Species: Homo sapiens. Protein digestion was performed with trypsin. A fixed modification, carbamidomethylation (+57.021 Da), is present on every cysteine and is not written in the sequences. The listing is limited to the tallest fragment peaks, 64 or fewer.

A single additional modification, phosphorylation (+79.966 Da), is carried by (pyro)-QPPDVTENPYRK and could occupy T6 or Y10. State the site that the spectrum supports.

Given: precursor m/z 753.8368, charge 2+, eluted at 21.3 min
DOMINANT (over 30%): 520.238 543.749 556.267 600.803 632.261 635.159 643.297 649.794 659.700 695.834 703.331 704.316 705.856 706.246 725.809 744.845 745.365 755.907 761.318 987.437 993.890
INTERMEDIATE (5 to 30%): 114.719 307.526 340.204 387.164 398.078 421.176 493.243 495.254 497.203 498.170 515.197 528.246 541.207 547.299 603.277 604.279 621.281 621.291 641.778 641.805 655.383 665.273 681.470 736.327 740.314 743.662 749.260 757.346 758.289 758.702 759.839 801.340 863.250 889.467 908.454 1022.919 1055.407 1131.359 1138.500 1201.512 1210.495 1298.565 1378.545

Localization to Y10 is in line with b6 at 621.291, y4 at 643.297 and y5 at 757.346; localization to T6 is not. The site is Y10, that is, (pyro)-QPPDVTENPY(ph)RK.

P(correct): 0.99
Labelled peaks: 421.176: b4 | 520.238: b5 | 543.749: y8++ | 603.277: b6-H2O | 621.291: b6 | 643.297: y4 | 649.794: y10++ | 740.314: y5-NH3 | 757.346: y5 | 987.437: y7 | 1201.512: y9 | 1298.565: y10